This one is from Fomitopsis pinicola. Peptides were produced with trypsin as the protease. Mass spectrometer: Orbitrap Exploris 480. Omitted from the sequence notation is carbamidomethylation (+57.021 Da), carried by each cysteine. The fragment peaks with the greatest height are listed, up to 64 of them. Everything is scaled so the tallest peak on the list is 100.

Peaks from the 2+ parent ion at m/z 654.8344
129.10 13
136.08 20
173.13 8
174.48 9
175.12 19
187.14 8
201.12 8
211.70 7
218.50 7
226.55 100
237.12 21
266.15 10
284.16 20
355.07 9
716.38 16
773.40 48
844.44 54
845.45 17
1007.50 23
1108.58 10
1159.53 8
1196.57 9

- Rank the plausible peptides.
  LSTYAGPMDVVR
Probability correct: 99%

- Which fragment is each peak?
  136.08: immonium Y
173.13: a2
175.12: y1
201.12: b2
284.16: b3-18
716.38: y6
773.40: y7
844.44: y8
1007.50: y9

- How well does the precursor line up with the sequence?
  With a calculated m/z of 654.8345, the error comes to -0.1 ppm.